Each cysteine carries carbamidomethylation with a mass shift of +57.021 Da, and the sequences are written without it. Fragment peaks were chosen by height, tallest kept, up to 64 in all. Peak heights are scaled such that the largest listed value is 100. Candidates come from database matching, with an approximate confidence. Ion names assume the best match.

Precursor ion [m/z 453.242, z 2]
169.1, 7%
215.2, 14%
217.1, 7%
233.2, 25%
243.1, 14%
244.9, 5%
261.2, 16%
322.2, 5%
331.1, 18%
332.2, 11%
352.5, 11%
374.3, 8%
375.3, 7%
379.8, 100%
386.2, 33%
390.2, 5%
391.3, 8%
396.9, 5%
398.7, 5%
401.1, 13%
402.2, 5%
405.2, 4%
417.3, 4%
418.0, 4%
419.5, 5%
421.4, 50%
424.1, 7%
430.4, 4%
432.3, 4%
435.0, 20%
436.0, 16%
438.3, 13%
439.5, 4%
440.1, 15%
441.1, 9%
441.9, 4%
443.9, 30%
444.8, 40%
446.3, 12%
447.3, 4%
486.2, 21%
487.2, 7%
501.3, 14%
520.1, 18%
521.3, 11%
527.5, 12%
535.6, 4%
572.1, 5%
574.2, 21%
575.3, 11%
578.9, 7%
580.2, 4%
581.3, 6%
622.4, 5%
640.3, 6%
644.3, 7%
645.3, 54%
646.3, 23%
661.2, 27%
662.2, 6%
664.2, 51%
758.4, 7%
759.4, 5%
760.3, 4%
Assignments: 374.3 [y3], 574.2 [y5], 645.3 [y6], 758.4 [y7], 379.8 [y7^2], 233.2 [a2], 243.1 [b2-H2O or y2-H2O], 261.2 [y2 or b2], 443.9 [p-H2O^2], 646.3 [y6 isotope]
Possible peptides:
- M(ox)LAEALNK (prob. 99%)
Modifications: oxidation on M1 | Elemental formula: C38H68N10O13S | Monoisotopic mass: 904.4688 Da | Bond coverage: 4 of 7 | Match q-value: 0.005 | Precursor neutral mass: 904.469 Da

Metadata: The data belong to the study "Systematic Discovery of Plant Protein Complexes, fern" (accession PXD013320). Species: Ceratopteris richardii. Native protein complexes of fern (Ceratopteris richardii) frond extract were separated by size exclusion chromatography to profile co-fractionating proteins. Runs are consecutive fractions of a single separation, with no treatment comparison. Sample details: run type: fraction series; material: frond extract; extract: native extract, size exclusion chromatography. Cleavage enzyme: trypsin. Note that the instrument was Orbitrap Fusion. Expect fragment mass errors of up to 0.5 m/z.